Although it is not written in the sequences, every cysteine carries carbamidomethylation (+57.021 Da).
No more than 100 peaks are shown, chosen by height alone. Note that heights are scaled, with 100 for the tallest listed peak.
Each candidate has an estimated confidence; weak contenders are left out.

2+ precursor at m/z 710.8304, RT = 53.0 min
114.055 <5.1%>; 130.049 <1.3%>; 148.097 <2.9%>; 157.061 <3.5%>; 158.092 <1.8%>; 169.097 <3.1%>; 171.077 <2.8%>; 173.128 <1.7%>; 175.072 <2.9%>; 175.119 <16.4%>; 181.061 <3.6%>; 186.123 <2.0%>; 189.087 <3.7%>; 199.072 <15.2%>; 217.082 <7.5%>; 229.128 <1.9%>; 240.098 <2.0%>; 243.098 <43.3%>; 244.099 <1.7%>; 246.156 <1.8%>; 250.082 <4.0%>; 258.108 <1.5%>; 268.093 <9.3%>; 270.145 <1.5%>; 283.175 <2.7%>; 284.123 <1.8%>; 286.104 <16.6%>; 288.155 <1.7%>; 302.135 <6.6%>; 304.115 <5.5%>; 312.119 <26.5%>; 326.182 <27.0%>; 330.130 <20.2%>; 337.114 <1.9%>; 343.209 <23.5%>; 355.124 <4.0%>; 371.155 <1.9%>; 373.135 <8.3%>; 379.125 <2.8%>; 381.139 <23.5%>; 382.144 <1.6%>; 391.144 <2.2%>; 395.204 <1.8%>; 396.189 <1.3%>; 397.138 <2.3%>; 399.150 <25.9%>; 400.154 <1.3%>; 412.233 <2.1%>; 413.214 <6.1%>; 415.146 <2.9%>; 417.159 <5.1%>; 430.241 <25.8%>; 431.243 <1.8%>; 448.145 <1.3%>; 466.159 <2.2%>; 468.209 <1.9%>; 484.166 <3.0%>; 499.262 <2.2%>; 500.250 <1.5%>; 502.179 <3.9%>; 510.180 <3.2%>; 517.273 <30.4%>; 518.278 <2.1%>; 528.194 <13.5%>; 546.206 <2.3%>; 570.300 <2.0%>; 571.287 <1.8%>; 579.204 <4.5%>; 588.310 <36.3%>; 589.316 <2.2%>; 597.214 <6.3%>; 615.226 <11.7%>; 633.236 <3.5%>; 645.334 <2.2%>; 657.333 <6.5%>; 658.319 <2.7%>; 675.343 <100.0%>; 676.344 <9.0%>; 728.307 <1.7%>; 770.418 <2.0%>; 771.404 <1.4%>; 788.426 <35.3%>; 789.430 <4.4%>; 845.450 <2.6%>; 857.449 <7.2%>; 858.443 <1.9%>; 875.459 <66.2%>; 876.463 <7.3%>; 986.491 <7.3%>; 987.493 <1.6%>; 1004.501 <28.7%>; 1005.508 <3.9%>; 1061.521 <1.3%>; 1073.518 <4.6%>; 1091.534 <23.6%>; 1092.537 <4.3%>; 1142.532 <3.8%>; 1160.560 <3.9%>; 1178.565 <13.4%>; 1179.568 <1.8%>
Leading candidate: [Acetyl]-AESSESLSASSPAR - very high
Chemical formula: C56H93N17O26
Monoisotopic mass: 1419.6478 Da
Precursor mass error: -1.1 ppm
Intensity explained: 86%
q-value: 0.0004
Taxon: Mus musculus
Labelled peaks: 114.055 b1, 157.061 int. SS-H2O, 158.092 y1-NH3, 169.097 int. PA, 175.072 int. SS, 175.119 y1, 189.087 int. ES-CO, 199.072 int. ES-H2O, 217.082 int. ES, 229.128 y2-NH3, 243.098 b2, 244.099 b2 M+1, 246.156 y2, 270.145 int. SLS-H2O, 286.104 int. ESS-H2O, 288.155 int. SLS, 302.135 a3, 304.115 int. ESS, 312.119 b3-H2O, 326.182 y3-NH3, 330.130 b3, 343.209 y3, 391.144 int. SSES, 399.150 b4-H2O, 400.154 b4-H2O M+1, 412.233 y4-H2O, 413.214 y4-NH3, 417.159 b4, 430.241 y4, 431.243 y4 M+1, 499.262 y5-H2O, 500.250 y5-NH3, 517.273 y5, 518.278 y5 M+1, 528.194 b5-H2O, 546.206 b5, 570.300 y6-H2O, 571.287 y6-NH3, 588.310 y6, 589.316 y6 M+1, 615.226 b6-H2O, 633.236 b6, 657.333 y7-H2O, 658.319 y7-NH3, 675.343 y7, 676.344 y7 M+1, 728.307 b7-H2O, 770.418 y8-H2O, 771.404 y8-NH3, 788.426 y8, 789.430 y8 M+1, 857.449 y9-H2O, 875.459 y9, 876.463 y9 M+1, 986.491 y10-H2O, 987.493 y10-H2O M+1, 1004.501 y10, 1005.508 y10 M+1, 1073.518 y11-H2O, 1091.534 y11, 1092.537 y11 M+1, 1160.560 y12-H2O, 1178.565 y12, 1179.568 y12 M+1

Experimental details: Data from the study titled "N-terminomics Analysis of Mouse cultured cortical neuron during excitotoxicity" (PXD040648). Derived from Mus musculus. The sample: strain: C57BL/6; material: primary cortical neurons (embryonic, 7 days in vitro); medium: neurobasal medium with B27; extract: N-terminal peptide enrichment (TAILS); fraction: fraction 1. enzyme=trypsin. MS2 spectra: HCD, acquired on LTQ Orbitrap.